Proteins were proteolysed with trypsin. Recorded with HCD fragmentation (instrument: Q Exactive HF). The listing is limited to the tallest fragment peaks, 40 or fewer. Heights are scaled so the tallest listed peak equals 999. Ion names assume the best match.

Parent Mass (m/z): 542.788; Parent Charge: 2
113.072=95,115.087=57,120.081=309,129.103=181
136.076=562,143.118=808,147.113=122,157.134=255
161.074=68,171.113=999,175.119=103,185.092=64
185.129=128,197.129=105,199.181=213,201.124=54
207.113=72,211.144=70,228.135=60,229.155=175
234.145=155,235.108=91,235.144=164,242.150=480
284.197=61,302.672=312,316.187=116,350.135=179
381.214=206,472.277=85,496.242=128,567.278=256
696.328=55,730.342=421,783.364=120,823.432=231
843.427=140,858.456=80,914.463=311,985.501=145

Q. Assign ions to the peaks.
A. y1 +K 147.113 | y2 +S 234.145 | y3 +F 381.214 | y4 +D 496.242 | y5 +A 567.278 | y6 +Y 730.342 | y7 +L 843.427 | y8 +A 914.463 | y9 +A 985.501 | b2 +VA 171.113 | b3 +A 242.150 | y1-H2O 129.103 | a2 143.118 | int. AL-CO 157.134 | int. AL 185.129 | int. YA-CO 207.113 | int. YA 235.108 | int. YAD 350.135 | F immonium 120.081 | Y immonium 136.076

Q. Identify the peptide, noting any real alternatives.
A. VAALYADFSK [0.99]